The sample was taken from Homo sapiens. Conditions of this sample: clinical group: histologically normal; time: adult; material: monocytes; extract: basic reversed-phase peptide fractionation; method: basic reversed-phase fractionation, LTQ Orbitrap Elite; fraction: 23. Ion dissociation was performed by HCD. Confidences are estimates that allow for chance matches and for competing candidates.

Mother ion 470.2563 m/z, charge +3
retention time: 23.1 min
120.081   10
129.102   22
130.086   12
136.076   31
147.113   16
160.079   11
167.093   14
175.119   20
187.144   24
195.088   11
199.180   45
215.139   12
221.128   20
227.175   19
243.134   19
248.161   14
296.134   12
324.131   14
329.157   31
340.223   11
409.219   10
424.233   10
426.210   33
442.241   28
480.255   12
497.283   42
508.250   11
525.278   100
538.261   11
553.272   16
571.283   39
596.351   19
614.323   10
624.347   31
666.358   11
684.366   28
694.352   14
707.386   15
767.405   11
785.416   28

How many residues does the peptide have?
It has 12 residues.

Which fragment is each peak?
129.102 y1-H2O | 130.086 y1-NH3 | 147.113 y1 | 167.093 internal GH-CO | 187.144 internal TL-CO | 195.088 internal GH | 215.139 internal TL | 243.134 internal LE | 248.161 y2 | 296.134 internal GHT | 324.131 internal EGH | 329.157 b2 | 424.233 y4-H2O | 426.210 b3 | 442.241 y4 | 497.283 a4 | 508.250 b4-NH3 | 525.278 b4 | 553.272 y5-H2O | 571.283 y5 | 596.351 a5 | 624.347 b5 | 666.358 y6-H2O | 684.366 y6 | 707.386 b6-H2O | 767.405 y7-H2O | 785.416 y7

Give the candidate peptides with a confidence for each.
  [+43.0058]-REPVVTLEGHTK (very high)